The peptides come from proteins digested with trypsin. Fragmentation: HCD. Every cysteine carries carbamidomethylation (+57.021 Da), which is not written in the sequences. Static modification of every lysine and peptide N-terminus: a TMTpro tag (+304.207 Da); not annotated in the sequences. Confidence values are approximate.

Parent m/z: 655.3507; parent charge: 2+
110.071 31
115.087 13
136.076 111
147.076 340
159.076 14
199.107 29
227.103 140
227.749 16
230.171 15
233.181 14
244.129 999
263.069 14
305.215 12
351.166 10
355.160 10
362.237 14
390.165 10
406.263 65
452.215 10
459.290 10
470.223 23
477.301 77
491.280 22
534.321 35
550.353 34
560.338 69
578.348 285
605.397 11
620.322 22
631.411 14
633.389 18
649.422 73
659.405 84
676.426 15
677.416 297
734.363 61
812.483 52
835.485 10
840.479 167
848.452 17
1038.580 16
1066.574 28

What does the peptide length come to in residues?
Residues: 9.

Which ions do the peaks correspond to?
[(147.08, "y1"), (244.13, "y2"), (470.22, "y4"), (406.26, "b1"), (477.30, "b2"), (578.35, "b3"), (677.42, "b4"), (840.48, "b5"), (1066.57, "b7"), (227.10, "y2-NH3"), (355.16, "y3-H2O"), (452.22, "y4-H2O"), (459.29, "b2-H2O"), (560.34, "b3-H2O"), (659.41, "b4-H2O"), (550.35, "a3"), (649.42, "a4"), (812.48, "a5"), (1038.58, "a7"), (390.17, "internal YPE"), (136.08, "imm. Y"), (305.22, "tag ion")]

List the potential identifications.
- TATVYPEPQ | 99%

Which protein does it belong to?
NADP-dependent malic enzyme (ME1, P48163), residues 526 to 534.

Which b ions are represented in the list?
b1, b2, b3, b4, b5 and b7.

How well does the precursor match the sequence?
The deviation from the calculated m/z of 655.3516 is -1.4 ppm.